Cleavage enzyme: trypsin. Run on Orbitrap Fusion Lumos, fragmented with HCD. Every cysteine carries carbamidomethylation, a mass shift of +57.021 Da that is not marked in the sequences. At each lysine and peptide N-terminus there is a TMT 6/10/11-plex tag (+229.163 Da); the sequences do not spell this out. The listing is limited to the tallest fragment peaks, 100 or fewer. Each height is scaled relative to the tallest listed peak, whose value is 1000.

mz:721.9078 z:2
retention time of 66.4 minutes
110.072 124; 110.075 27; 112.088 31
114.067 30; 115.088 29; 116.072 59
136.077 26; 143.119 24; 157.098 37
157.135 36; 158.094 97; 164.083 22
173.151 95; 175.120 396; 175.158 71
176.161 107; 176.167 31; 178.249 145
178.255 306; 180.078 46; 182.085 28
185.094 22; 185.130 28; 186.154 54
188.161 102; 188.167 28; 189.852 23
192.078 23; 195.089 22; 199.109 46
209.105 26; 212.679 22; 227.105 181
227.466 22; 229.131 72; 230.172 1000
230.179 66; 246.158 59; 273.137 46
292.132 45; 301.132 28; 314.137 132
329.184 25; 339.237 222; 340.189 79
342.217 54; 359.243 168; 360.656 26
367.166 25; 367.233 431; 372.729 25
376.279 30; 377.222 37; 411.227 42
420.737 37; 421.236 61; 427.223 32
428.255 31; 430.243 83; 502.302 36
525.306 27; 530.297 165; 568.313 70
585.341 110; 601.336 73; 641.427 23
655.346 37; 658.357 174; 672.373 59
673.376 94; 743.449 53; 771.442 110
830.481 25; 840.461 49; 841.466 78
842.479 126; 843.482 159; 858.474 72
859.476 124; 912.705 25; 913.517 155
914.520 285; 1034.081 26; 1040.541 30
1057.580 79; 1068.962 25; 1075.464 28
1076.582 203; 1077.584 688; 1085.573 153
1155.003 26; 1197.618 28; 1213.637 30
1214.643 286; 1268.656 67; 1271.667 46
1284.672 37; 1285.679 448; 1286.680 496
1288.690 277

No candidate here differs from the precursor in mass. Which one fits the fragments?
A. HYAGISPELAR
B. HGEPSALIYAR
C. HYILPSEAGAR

A
The b and y ion matches total 14 for A, 4 for B and 6 for C.

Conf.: confident
Fragment assignments: 175.120 -> y1 | 246.158 -> y2 | 359.243 -> y3 | 585.341 -> y5 | 672.373 -> y6 | 842.479 -> y8 | 913.517 -> y9 | 1076.582 -> y10 | 367.233 -> b1 | 530.297 -> b2 | 601.336 -> b3 | 658.357 -> b4 | 771.442 -> b5 | 858.474 -> b6 | 158.094 -> y1-NH3 | 229.131 -> y2-NH3 | 342.217 -> y3-NH3 | 568.313 -> y5-NH3 | 655.346 -> y6-NH3 | 377.222 -> b5-H2O++ | 840.461 -> b6-H2O | 420.737 -> b6-H2O++ | 339.237 -> a1 | 502.302 -> a2 | 743.449 -> a5 | 830.481 -> a6 | 292.132 -> internal-YAG | 314.137 -> internal-SPE | 329.184 -> internal-AGIS | 340.189 -> internal-PEL | 411.227 -> internal-PELA | 427.223 -> internal-ISPE | 110.072 -> imm. H | 112.088 -> imm. R-NH3 | 136.077 -> imm. Y | 230.172 -> whole tag